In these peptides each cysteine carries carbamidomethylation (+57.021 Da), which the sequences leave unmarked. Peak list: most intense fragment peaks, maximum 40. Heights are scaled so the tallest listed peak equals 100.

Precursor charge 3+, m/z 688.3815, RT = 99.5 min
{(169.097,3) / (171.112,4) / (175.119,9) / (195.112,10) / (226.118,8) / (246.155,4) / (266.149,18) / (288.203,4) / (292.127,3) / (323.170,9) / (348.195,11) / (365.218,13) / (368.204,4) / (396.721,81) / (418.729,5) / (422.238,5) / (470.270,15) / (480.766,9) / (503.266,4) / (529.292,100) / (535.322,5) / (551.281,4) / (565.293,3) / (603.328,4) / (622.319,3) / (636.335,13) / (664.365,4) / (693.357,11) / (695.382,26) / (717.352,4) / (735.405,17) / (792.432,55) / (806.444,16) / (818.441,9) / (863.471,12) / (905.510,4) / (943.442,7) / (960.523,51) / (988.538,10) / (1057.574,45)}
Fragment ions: 529.292 y10^2, 396.721 y7^2, 792.432 y7, 960.523 y9, 1057.574 y10, 695.382 y6, 266.149 internal-PPA, 735.405 b8, 806.444 b9, 470.270 y4, 365.218 b4, 863.471 y8, 348.195 y6^2, 195.112 internal-PP, 988.538 b11-H2O, 480.766 y9^2, 175.119 y1, 323.170 internal-PPQ, 226.118 internal-PQ, 535.322 b6, 905.510 b10, 664.365 b7, 171.112 b2, 565.293 internal-PPAVEA, 169.097 internal-PA
Suggested sequence: IGPPAVEAAVTPPAPPQPTPR 99%
Modified residues: none | Precursor error: +0.7 ppm | Cleavages seen: 14 of 20 | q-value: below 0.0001

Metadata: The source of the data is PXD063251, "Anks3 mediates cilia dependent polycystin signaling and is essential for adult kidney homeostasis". In terms of species, the sample is from Mus musculus. Experimental condition: strain: Pkd1 flox/flox; Pax8rtTA; TetOCre; material: primary kidney cell culture; extract: anti-Anks3 immunoprecipitate, 75 kDa gel band. Protease for the digest: trypsin. Instrument: Q Exactive Plus.